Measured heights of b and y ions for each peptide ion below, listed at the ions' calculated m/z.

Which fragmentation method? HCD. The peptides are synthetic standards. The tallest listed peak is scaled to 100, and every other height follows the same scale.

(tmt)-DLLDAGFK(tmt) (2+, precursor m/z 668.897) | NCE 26
345.197 <28%> "b1";
376.276 <16%> "y1";
458.281 <22%> "b2";
523.344 <7%> "y2";
571.365 <26%> "b3";
580.366 <19%> "y3";
651.403 <100%> "y4";
686.392 <100%> "b4";
757.429 <14%> "b5";
766.430 <30%> "y5";
814.451 <8%> "b6";
879.514 <19%> "y6";
961.519 <10%> "b7";
992.598 <19%> "y7"

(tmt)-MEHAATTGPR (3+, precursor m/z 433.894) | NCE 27
175.119 <3%> "y1";
272.172 <2%> "y2";
314.160 <100%> "b3^2";
329.193 <10%> "y3";
349.678 <51%> "b4^2";
385.197 <19%> "b5^2";
405.714 <2%> "y8^2";
430.241 <16%> "y4";
435.721 <4%> "b6^2";
490.253 <32%> "b2";
514.755 <2%> "b8^2";
531.289 <34%> "y5";
602.326 <47%> "y6";
627.312 <16%> "b3";
673.363 <21%> "y7";
769.386 <2%> "b5"

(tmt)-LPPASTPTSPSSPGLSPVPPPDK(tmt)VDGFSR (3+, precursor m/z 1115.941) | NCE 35
175.119 <9%> "y1";
262.151 <3%> "y2";
343.254 <77%> "b1";
440.307 <10%> "b2";
466.241 <100%> "y4";
519.301 <21%> "y7^2";
581.268 <6%> "y5";
608.397 <10%> "b4";
625.341 <10%> "y9^2";
673.867 <37%> "y10^2";
680.336 <4%> "y6";
695.429 <18%> "b5";
722.393 <88%> "y11^2";
796.477 <52%> "b6";
820.454 <2%> "y13^2";
863.970 <2%> "y14^2";
994.577 <13%> "b8";
997.549 <4%> "y17^2";
1037.594 <44%> "y7";
1081.609 <36%> "b9";
1084.581 <4%> "y19^2";
1133.107 <2%> "y20^2";
1152.621 <6%> "y8";
1249.674 <23%> "y9";
1265.694 <8%> "b11";
1275.674 <2%> "y23^2";
1346.727 <29%> "y10";
1352.726 <16%> "b12";
1443.779 <86%> "y11";
1453.759 <3%> "y27^2";
1506.800 <3%> "b14";
1542.848 <4%> "y12";
1639.901 <22%> "y13";
1706.916 <2%> "b16";
1726.932 <8%> "y14";
1903.037 <2%> "b18";
1994.091 <3%> "y17"

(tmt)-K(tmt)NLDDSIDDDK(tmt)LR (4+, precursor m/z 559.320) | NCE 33
175.119 <83%> "y1";
323.234 <67%> "y3^2";
380.748 <67%> "y4^2";
438.261 <100%> "y5^2";
465.295 <33%> "b4^2";
522.808 <67%> "b5^2";
566.324 <50%> "b6^2";
595.833 <33%> "y8^2";
649.693 <33%> "b11^3";
653.346 <17%> "y9^2";
680.380 <67%> "b8^2";
687.387 <50%> "b12^3";
737.893 <50%> "b9^2";
795.407 <33%> "b10^2"

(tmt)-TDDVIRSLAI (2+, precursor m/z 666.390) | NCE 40
132.102 <11%> "y1";
203.139 <19%> "y2";
331.218 <13%> "b1";
443.771 <2%> "y8^2";
446.245 <41%> "b2";
465.266 <38%> "b6^2";
508.782 <15%> "b7^2";
559.356 <10%> "y5";
561.272 <100%> "b3";
565.324 <14%> "b8^2";
600.843 <21%> "b9^2";
660.340 <85%> "b4";
672.440 <7%> "y6";
771.509 <50%> "y7";
773.424 <35%> "b5";
886.536 <29%> "y8";
1001.563 <9%> "y9";
1129.641 <2%> "b8"

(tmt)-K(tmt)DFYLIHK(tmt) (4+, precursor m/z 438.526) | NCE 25
257.171 <65%> "y2^2";
313.713 <8%> "y3^2";
351.731 <12%> "b2^2";
376.276 <38%> "y1";
425.265 <15%> "b3^2";
459.276 <8%> "b7^3";
506.797 <52%> "b4^2";
513.335 <52%> "y2";
525.321 <4%> "y6^2";
563.339 <100%> "b5^2";
619.881 <62%> "b6^2";
626.419 <6%> "y3"

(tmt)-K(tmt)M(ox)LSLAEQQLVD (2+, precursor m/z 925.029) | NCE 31
233.113 <4%> "y2";
346.197 <1%> "y3";
474.256 <3%> "y4";
559.854 <8%> "b6^2";
587.428 <4%> "b1";
602.314 <1%> "y5";
624.375 <16%> "b7^2";
688.405 <32%> "b8^2";
734.464 <2%> "b2";
752.434 <100%> "b9^2";
808.976 <52%> "b10^2";
847.548 <2%> "b3";
858.510 <17%> "b11^2";
934.580 <2%> "b4";
1047.664 <3%> "b5";
1118.701 <3%> "b6";
1247.743 <4%> "b7";
1375.802 <3%> "b8"

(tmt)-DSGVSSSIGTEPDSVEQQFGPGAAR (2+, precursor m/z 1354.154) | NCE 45
175.119 <37%> "y1";
246.156 <6%> "y2";
317.193 <4%> "y3";
345.197 <78%> "b1";
374.215 <4%> "y4";
432.229 <43%> "b2";
471.267 <19%> "y5";
489.251 <100%> "b3";
588.319 <49%> "b4";
675.351 <42%> "b5";
762.383 <23%> "b6";
803.416 <11%> "y8";
849.415 <25%> "b7";
931.474 <16%> "y9";
962.499 <7%> "b8";
1019.521 <8%> "b9";
1060.517 <5%> "y10";
1120.568 <4%> "b10";
1159.585 <3%> "y11";
1246.617 <27%> "y12";
1249.611 <4%> "b11";
1458.697 <10%> "y14";
1461.691 <2%> "b13"

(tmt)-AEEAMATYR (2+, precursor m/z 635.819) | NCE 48
175.119 <86%> "y1";
301.207 <44%> "b1";
321.157 <29%> "y5^2";
338.182 <14%> "y2";
430.250 <35%> "b2";
439.230 <5%> "y3";
510.267 <6%> "y4";
559.292 <78%> "b3";
630.330 <100%> "b4";
641.308 <4%> "y5";
712.345 <14%> "y6";
761.370 <39%> "b5";
832.407 <13%> "b6";
841.387 <6%> "y7";
933.455 <2%> "b7";
970.430 <3%> "y8"

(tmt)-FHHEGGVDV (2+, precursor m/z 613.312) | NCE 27
233.113 <7%> "y2";
390.703 <13%> "b4^2";
419.214 <8%> "b5^2";
446.225 <4%> "y5";
447.725 <34%> "b6^2";
497.259 <57%> "b7^2";
514.298 <15%> "b2";
554.772 <100%> "b8^2";
575.267 <3%> "y6";
651.356 <15%> "b3";
712.326 <7%> "y7";
780.399 <12%> "b4";
894.442 <2%> "b6";
993.510 <2%> "b7"

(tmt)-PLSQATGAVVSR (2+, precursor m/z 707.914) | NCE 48
175.119 <100%> "y1";
262.151 <24%> "y2";
345.201 <3%> "y7^2";
361.219 <13%> "y3";
440.307 <58%> "b2";
460.288 <7%> "y4";
527.339 <44%> "b3";
531.325 <8%> "y5";
588.346 <13%> "y6";
655.398 <52%> "b4";
689.394 <6%> "y7";
726.435 <23%> "b5";
760.431 <7%> "y8";
827.482 <12%> "b6";
884.504 <29%> "b7";
888.490 <3%> "y9";
955.541 <15%> "b8";
975.522 <6%> "y10";
1088.606 <3%> "y11";
1240.710 <4%> "b11"

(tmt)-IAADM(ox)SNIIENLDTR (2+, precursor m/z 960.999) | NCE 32
175.119 <12%> "y1";
276.167 <100%> "y2";
343.254 <35%> "b1";
391.194 <3%> "y3";
414.291 <21%> "b2";
485.328 <15%> "b3";
600.355 <41%> "b4";
618.321 <15%> "y5";
747.363 <9%> "y6";
860.447 <9%> "y7";
948.466 <6%> "b7";
973.531 <3%> "y8";
1061.550 <6%> "b8";
1087.574 <6%> "y9";
1174.606 <12%> "y10";
1303.677 <3%> "b10";
1321.642 <6%> "y11";
1507.706 <3%> "y13";
1578.743 <6%> "y14";
1645.830 <6%> "b13"